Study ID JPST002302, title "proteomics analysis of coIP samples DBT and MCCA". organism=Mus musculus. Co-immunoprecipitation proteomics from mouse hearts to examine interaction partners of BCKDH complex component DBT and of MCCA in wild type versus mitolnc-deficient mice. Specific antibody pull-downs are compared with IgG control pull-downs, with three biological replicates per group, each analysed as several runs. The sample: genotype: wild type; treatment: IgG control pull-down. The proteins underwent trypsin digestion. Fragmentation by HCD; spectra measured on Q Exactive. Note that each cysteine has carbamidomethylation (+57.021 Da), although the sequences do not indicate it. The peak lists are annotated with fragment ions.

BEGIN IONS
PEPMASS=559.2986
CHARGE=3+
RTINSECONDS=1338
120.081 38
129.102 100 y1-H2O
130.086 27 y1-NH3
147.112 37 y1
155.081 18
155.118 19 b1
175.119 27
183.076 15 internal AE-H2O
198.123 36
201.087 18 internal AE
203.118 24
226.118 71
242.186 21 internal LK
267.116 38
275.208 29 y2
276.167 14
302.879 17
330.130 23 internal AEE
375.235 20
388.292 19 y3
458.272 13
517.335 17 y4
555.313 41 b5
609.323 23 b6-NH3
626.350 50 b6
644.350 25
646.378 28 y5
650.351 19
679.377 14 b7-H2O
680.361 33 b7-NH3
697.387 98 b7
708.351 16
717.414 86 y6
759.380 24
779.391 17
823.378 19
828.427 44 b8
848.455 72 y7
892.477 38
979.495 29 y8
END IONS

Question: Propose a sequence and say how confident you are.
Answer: [Delta:H(2)C(2)]-KAITDAAMMAEELKK
Chance of being right: 85%

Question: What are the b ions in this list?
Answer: b1, b5, b6, b7 and b8.

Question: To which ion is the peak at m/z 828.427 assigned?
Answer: Peak at m/z 828.427, assigned b8: the first 8 residues (KAITDAAM), charge 1+.

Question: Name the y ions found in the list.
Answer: y1, y2, y3, y4, y5, y6, y7 and y8.

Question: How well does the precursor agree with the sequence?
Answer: +3.3 ppm, based on a calculated m/z of 559.2968.